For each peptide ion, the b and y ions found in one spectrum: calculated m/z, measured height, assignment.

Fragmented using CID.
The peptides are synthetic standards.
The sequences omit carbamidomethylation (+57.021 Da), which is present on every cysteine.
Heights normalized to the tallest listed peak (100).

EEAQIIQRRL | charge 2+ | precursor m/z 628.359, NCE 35
259.092 2 b2
288.203 4 y2
330.130 2 b3
343.227 2 y5 2+
444.304 2 y3
458.188 3 b4
463.798 3 y7 2+
484.762 2 b8 2+
499.317 100 y8 2+
562.812 62 b9 2+
563.838 53 y9 2+
571.272 4 b5
684.356 1 b6
685.447 2 y5
798.531 1 y6
926.589 1 y7
968.516 4 b8
997.627 1 y8
1124.617 1 b9
1126.669 1 y9

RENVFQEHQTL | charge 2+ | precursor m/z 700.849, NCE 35
233.150 1 y2
286.151 1 b2
361.208 3 y3
378.188 1 y6 2+
387.698 1 b6 2+
400.194 2 b3
452.220 1 b7 2+
498.267 9 y4
499.262 8 b4
501.256 1 y8 2+
520.749 20 b8 2+
558.278 1 y9 2+
584.778 100 b9 2+
627.310 7 y5
635.302 50 b10 2+
646.331 10 b5
755.368 2 y6
774.389 13 b6
902.437 7 y7
903.432 26 b7
1001.505 1 y8
1040.491 29 b8
1115.548 1 y9
1168.549 1 b9
1244.591 1 y10

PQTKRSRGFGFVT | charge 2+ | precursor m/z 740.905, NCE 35
219.134 1 y2
226.119 3 b2
327.166 3 b3
349.701 1 b6 2+
366.202 1 y3
392.211 1 y7 2+
423.224 1 y4
427.751 6 b7 2+
455.261 2 b4
456.262 4 b8 2+
529.796 3 b9 2+
558.307 6 b10 2+
570.292 3 y5
577.825 6 y10 2+
611.362 9 b5
627.314 3 y6
628.349 10 y11 2+
631.841 33 b11 2+
681.375 100 b12 2+
692.378 10 y12 2+
698.394 5 b6
783.415 4 y7
854.495 11 b7
870.447 17 y8
911.517 1 b8
1026.548 2 y9
1058.585 1 b9
1115.607 1 b10
1154.643 1 y10
1255.691 1 y11
1262.675 1 b11
1383.749 1 y12

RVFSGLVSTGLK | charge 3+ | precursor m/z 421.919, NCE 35
147.113 4 y1
159.113 1 y3 2+
202.126 2 b3 2+
209.637 1 y4 2+
253.153 3 y5 2+
256.177 4 b2
260.197 7 y2
274.153 1 b5 2+
302.687 46 y6 2+
317.218 17 y3
330.695 24 b6 2+
359.229 11 y7 2+
380.229 100 b7 2+
387.740 2 y8 2+
403.245 13 b3
418.266 1 y4
423.745 1 b8 2+
474.269 4 b9 2+
490.277 3 b4
505.298 88 y5
547.299 64 b5
554.324 1 y11 2+
559.322 12 b11 2+
604.366 55 y6
660.383 53 b6
717.451 1 y7
759.451 3 b7
774.472 1 y8
846.483 1 b8
1004.552 1 b10

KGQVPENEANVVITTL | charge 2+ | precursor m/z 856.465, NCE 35
314.182 2 b3
334.197 12 y3
413.251 26 b4
447.281 11 y4
510.303 3 b5
534.259 2 b10 2+
546.350 10 y5
583.794 26 b11 2+
633.328 56 b12 2+
639.346 2 b6
645.418 2 y6
689.870 72 b13 2+
740.394 100 b14 2+
753.389 3 b7
759.461 7 y7
790.918 47 b15 2+
830.498 5 y8
882.432 5 b8
953.469 6 b9
959.541 1 y9
1067.512 8 b10
1073.584 1 y10
1166.580 34 b11
1202.626 1 y11
1265.648 59 b12
1299.679 19 y12
1378.733 57 b13
1398.747 1 y13
1479.780 4 b14
1583.828 1 y15

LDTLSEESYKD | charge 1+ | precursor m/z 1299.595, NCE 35
425.203 2 y3
443.250 1 b4
512.235 13 y4
530.282 1 b5
641.278 18 y5
659.325 4 b6
770.320 23 y6
788.367 8 b7
857.352 24 y7
875.399 8 b8
970.436 6 y8
1038.463 16 b9
1071.484 100 y9
1166.558 11 b10
1186.511 2 y10

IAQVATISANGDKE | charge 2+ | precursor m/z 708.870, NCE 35
276.155 4 y2
313.187 9 b3
391.182 20 y3
412.255 6 b4
417.204 3 y8 2+
448.204 8 y4
483.293 10 b5
503.246 100 y10 2+
562.247 46 y5
584.340 9 b6
616.810 14 y12 2+
633.284 18 y6
652.328 7 y13 2+
697.424 13 b7
720.316 24 y7
784.456 6 b8
833.400 10 y8
855.493 3 b9
934.448 19 y9
969.536 5 b10
1005.485 18 y10
1026.558 4 b11
1104.553 8 y11
1141.585 10 b12
1232.612 1 y12
1269.680 4 b13
1303.649 1 y13

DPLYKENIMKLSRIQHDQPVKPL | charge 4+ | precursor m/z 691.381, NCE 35
213.087 1 b2
229.155 31 y2
277.189 1 y5 2+
309.168 2 b5 2+
311.843 1 y8 3+
326.171 7 b3
341.218 1 y6 2+
354.529 1 y9 3+
357.250 4 y3
392.224 1 y10 3+
398.732 1 y7 2+
430.711 1 b7 2+
444.258 1 y11 3+
449.244 1 b11 3+
456.318 1 y4
467.261 2 y8 2+
473.269 2 y12 3+
478.255 1 b12 3+
487.253 3 b8 2+
489.234 5 b4
510.963 2 y13 3+
530.289 1 b13 3+
531.291 2 y9 2+
552.773 3 b9 2+
553.371 18 y5
553.662 18 y14 3+
567.983 2 b14 3+
597.342 4 y15 3+
610.670 8 b15 3+
616.821 5 b10 2+
617.329 3 b5
635.036 5 y16 3+
656.356 27 b16 3+
673.051 29 y17 3+
673.363 29 b11 2+
681.429 3 y6
694.698 2 b17 3+
709.399 5 y12 2+
716.065 9 y18 3+
716.879 5 b12 2+
737.384 34 b18 3+
746.372 3 b6
758.763 22 y19 3+
765.941 20 y13 2+
769.735 14 b19 3+
794.929 4 b13 2+
796.456 10 y7
802.758 73 b20 3+
813.118 59 y20 3+
829.989 17 y14 2+
845.456 100 b21 3+
850.812 12 y21 3+
851.471 12 b14 2+
860.415 3 b7
877.807 3 b22 3+
895.509 11 y15 2+
915.501 18 b15 2+
933.515 1 y8
973.499 11 b8
984.030 7 b16 2+
1009.072 2 y17 2+
1041.544 18 b17 2+
1061.574 1 y9
1073.594 2 y18 2+
1104.539 7 b9
1105.573 35 b18 2+
1137.641 1 y19 2+
1174.658 1 y10
1203.634 10 b20 2+
1275.715 1 y21 2+
1588.852 1 b13

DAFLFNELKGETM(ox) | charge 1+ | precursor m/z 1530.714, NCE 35
447.224 5 b4
453.165 2 y4
581.260 70 y5
594.292 22 b5
694.344 49 y6
708.335 14 b6
823.387 19 y7
837.378 86 b7
937.430 30 y8
950.462 74 b8
1078.557 19 b9
1084.498 20 y9
1135.578 51 b10
1197.582 15 y10
1264.621 100 b11
1344.650 7 y11
1365.668 27 b12
1415.688 20 y12

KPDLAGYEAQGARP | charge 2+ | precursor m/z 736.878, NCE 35
226.155 8 b2
272.172 5 y2
341.182 11 b3
343.209 3 y3
373.198 2 b7 2+
400.230 8 y4
446.220 1 y8 2+
454.266 12 b4
473.237 3 b9 2+
510.249 4 y10 2+
525.303 21 b5
528.289 7 y5
537.267 4 b10 2+
582.325 11 b6
599.326 23 y6
601.296 3 b12 2+
624.304 7 y12 2+
672.831 47 y13 2+
679.347 81 b13 2+
728.369 100 y7
745.388 6 b7
874.430 13 b8
891.432 16 y8
945.468 7 b9
948.453 60 y9
1019.490 43 y10
1073.526 7 b10
1130.548 2 b11
1132.575 38 y11
1201.585 5 b12
1247.601 31 y12
1344.654 18 y13
1357.686 4 b13

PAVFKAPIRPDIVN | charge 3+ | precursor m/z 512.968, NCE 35
169.097 1 b2
232.129 2 y2
268.166 1 b3
272.168 1 b5 2+
307.687 1 b6 2+
345.213 1 y3
356.213 1 b7 2+
357.201 1 y6 2+
412.755 1 b8 2+
413.743 1 y7 2+
415.234 1 b4
462.269 2 y8 2+
490.806 4 b9 2+
497.788 2 y9 2+
539.332 1 b10 2+
543.329 2 b5
557.293 1 y5
561.835 1 y10 2+
596.846 6 b11 2+
614.366 2 b6
635.369 2 y11 2+
653.388 25 b12 2+
684.904 7 y12 2+
702.922 100 b13 2+
713.394 1 y6
720.422 2 y13 2+
824.503 1 b8
826.478 1 y7
923.531 1 y8
980.604 1 b9
994.568 1 y9

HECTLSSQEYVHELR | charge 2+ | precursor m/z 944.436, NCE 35
267.109 3 b2
288.203 12 y2
417.246 20 y3
427.139 11 b3
472.201 2 b8 2+
473.243 5 y7 2+
528.187 6 b4
537.272 9 y8 2+
554.305 80 y4
618.253 2 b10 2+
624.304 6 y10 2+
641.271 22 b5
653.373 38 y5
680.846 23 y11 2+
728.303 14 b6
731.370 11 y12 2+
811.386 40 y13 2+
815.335 8 b7
816.436 42 y6
875.907 40 y14 2+
1072.436 19 b9
1073.537 36 y8
1160.569 75 y9
1235.500 25 b10
1247.601 100 y10
1334.568 70 b11
1360.686 35 y11
1461.733 43 y12
1471.627 19 b12
1600.670 29 b13
1621.764 84 y13
1750.807 7 y14